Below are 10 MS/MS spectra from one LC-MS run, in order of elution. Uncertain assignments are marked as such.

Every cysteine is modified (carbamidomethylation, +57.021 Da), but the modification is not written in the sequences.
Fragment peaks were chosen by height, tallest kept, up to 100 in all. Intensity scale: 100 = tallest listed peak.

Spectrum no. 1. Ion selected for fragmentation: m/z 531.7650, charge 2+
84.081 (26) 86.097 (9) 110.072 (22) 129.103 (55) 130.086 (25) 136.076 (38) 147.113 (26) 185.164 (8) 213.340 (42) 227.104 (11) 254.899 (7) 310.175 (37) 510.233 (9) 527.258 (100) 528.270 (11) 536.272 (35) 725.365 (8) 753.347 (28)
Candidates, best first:
#1 RGPTDPEYK 0.80
Ion assignments: 84.081 immonium K-NH3 | 129.103 y1-H2O | 130.086 y1-NH3 | 136.076 immonium Y | 147.113 y1 | 227.104 internal-PE | 310.175 y2 | 510.233 b5-NH3 | 527.258 b5 | 536.272 y4 | 753.347 b7

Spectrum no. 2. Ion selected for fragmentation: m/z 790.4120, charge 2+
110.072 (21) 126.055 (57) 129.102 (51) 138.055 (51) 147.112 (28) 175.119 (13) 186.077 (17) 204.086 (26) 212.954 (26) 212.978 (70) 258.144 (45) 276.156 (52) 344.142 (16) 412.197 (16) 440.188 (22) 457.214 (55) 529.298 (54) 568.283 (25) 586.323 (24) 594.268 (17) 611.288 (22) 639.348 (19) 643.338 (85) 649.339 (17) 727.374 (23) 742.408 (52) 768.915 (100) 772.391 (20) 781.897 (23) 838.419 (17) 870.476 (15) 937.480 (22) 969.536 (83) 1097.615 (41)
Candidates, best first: unknown

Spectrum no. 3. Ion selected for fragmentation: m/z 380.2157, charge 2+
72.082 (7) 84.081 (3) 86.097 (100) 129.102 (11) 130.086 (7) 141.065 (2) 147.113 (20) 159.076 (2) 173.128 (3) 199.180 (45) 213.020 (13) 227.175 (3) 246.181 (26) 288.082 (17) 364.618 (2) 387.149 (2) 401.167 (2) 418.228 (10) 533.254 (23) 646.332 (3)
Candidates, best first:
#1 LIDGDVK 0.95
Error: -0.8 ppm; Share of listed intensity explained: 93%; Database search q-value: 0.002; Stretches of unproven order: G4-D5
Ion assignments: 72.082 immonium V | 84.081 immonium K-NH3 | 86.097 immonium L/I | 129.102 y1-H2O | 130.086 y1-NH3 | 147.113 y1 | 199.180 a2 | 227.175 b2 | 246.181 y2 | 288.082 internal-DGD | 387.149 internal-DGDV | 401.167 internal-IDGD | 418.228 y4 | 533.254 y5 | 646.332 y6

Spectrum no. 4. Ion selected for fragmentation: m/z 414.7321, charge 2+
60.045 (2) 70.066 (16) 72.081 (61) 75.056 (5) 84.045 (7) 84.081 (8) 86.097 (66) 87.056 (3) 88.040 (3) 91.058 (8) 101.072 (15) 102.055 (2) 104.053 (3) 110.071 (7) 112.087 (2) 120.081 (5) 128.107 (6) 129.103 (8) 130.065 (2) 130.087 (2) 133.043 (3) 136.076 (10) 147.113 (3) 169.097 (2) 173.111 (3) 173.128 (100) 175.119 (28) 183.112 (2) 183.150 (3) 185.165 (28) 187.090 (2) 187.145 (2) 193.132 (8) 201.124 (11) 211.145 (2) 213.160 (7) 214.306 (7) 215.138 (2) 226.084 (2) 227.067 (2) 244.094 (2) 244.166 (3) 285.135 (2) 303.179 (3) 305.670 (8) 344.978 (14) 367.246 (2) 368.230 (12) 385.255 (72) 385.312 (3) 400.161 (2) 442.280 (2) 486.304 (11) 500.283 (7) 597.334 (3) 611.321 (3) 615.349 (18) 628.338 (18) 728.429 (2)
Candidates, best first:
#1 SIQDPLR 0.60
Ion assignments: 60.045 a1 | 70.066 immonium P | 84.045 immonium Q-NH3 | 86.097 immonium L/I | 88.040 immonium D | 101.072 immonium Q | 112.087 immonium R-NH3 | 173.128 a2 | 175.119 y1 | 183.112 b2-H2O | 183.150 internal-PL-CO | 201.124 b2 | 211.145 internal-PL | 244.094 internal-QD | 305.670 y5-H2O++ | 367.246 y3-H2O | 368.230 y3-NH3 | 385.255 y3 | 500.283 y4 | 611.321 y5-NH3 | 628.338 y5

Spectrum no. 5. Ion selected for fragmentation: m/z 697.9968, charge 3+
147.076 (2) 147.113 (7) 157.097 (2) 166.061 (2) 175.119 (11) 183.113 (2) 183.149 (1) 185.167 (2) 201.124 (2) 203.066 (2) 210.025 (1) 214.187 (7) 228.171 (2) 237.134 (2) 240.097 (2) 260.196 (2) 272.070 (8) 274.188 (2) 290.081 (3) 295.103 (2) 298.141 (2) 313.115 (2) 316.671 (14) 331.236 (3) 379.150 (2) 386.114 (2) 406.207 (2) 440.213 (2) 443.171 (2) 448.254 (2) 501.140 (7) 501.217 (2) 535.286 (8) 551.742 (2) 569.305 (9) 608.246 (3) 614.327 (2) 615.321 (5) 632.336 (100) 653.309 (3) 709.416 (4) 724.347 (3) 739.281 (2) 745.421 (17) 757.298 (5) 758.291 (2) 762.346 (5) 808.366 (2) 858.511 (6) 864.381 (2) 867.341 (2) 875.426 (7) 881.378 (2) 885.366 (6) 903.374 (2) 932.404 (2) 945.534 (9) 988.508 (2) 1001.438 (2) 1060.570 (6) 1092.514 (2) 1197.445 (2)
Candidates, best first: no peptide assigned

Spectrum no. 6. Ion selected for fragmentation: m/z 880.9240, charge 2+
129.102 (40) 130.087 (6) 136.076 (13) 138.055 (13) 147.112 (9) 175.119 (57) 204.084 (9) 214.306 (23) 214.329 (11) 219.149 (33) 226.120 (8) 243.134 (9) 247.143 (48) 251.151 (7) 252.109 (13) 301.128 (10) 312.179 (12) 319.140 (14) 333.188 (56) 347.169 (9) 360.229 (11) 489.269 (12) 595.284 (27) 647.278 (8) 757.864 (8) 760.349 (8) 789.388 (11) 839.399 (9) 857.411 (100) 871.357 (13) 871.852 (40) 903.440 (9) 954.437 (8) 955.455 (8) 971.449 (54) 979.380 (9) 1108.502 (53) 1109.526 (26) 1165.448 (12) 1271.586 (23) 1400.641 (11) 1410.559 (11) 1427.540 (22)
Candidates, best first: unidentified

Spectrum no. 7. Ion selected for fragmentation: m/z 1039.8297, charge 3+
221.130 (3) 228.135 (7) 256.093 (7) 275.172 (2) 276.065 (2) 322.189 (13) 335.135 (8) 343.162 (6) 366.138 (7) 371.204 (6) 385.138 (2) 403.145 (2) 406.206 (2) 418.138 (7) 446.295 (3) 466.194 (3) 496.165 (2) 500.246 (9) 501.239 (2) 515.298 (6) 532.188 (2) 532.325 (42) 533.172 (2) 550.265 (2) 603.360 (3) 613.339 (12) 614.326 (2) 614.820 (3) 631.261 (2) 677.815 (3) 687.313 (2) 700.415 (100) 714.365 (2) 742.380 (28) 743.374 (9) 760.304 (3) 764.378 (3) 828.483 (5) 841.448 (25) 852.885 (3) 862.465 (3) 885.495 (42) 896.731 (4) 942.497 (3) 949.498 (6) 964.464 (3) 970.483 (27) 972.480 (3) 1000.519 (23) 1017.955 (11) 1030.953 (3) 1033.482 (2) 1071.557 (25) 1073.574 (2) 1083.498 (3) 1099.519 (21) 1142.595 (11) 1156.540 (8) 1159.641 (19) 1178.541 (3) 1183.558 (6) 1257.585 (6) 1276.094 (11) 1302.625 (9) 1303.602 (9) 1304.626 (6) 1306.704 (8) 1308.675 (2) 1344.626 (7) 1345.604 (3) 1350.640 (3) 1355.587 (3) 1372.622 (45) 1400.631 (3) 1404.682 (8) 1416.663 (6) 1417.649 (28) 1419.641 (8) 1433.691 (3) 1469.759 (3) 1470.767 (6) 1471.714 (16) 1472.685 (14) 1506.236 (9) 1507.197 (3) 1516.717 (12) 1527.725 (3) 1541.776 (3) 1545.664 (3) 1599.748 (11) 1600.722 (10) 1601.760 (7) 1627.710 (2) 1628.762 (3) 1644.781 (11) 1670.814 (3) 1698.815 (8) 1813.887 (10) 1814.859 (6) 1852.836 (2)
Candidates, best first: none found

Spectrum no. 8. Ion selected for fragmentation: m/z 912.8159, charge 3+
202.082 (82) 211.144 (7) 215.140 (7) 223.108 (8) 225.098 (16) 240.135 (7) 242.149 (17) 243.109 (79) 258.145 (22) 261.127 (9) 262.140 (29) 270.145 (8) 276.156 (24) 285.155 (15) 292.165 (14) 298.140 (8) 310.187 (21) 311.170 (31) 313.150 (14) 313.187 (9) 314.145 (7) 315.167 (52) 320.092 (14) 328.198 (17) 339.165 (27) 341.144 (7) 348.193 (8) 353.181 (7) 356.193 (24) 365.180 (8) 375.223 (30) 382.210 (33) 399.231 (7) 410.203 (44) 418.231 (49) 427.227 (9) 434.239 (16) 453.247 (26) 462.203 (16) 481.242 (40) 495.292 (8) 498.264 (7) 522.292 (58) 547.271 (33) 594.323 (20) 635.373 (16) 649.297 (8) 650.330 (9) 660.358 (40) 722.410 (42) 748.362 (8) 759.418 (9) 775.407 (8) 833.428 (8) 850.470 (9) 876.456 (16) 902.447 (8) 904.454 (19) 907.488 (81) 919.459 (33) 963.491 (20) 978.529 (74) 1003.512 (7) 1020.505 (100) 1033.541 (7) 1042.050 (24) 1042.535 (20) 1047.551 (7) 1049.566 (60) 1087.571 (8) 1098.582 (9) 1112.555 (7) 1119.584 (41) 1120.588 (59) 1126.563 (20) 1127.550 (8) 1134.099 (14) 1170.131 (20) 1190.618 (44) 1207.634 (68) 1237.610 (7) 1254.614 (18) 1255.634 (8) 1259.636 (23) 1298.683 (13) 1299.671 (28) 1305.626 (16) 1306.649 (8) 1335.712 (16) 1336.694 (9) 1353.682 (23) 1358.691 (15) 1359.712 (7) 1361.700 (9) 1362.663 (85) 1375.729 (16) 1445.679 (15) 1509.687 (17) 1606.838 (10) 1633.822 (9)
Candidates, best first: unidentified
Several fragments fit a peptide of similar m/z: SNLM[Oxidation]GDAVTCVLEGVDK (2+), giving 202.082 b2 | 262.140 y2 | 315.167 b3 | 418.231 y4 | 462.203 b4 | 547.271 y5 | 660.358 y6 | 919.459 y8 | 1020.505 y9 | 1362.663 y13 | 1509.687 y14

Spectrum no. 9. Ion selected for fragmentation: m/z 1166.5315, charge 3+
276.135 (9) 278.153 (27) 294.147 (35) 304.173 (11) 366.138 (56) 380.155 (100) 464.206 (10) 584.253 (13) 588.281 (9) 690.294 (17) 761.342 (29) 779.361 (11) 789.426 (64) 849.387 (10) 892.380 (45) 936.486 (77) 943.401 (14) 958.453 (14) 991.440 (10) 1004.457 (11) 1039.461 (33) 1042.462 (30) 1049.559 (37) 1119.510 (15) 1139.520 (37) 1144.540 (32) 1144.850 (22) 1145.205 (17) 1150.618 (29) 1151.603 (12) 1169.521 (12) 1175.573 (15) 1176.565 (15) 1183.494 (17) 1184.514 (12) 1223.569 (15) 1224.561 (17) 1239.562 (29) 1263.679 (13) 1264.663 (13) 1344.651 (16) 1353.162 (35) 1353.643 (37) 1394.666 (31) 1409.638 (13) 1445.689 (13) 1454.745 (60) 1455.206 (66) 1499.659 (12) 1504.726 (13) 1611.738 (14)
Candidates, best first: unidentified
Several fragments fit a peptide of similar m/z: FRCPEAMFQPSFLGMESAGIHETTYNSIM[Oxidation]K (3+), giving 294.147 y2 | 464.206 b3 | 761.342 b6 | 892.380 b7 | 1239.562 y10 | 1611.738 b13

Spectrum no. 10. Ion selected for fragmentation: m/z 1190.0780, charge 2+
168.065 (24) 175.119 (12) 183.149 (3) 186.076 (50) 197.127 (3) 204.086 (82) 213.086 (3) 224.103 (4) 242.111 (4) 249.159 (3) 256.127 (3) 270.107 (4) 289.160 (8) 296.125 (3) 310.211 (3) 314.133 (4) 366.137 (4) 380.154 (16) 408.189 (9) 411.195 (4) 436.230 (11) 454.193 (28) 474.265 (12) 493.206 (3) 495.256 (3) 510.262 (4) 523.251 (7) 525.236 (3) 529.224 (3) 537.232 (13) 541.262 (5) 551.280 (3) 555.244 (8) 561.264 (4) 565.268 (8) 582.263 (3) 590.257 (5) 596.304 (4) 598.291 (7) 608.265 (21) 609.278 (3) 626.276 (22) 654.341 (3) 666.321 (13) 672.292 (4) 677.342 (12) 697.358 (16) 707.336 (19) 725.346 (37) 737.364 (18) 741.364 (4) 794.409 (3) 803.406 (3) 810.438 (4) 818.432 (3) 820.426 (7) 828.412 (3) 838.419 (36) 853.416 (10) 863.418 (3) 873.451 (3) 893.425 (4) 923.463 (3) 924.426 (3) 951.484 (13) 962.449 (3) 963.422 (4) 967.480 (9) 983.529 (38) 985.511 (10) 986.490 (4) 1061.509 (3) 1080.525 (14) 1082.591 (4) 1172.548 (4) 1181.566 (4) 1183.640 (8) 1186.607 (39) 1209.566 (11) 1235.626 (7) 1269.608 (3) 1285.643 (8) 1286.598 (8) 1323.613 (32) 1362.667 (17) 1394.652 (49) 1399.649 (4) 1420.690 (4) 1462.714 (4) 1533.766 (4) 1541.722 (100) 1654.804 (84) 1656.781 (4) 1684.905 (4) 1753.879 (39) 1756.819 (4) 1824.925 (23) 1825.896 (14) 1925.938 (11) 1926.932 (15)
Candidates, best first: not identified

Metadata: The sample material stems from Dreissena polymorpha. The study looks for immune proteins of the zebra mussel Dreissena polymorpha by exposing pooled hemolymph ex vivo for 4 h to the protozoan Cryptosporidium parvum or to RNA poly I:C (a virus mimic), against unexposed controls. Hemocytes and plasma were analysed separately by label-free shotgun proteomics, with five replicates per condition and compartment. The enzyme used for digestion was trypsin. Source instrument: Q Exactive HF.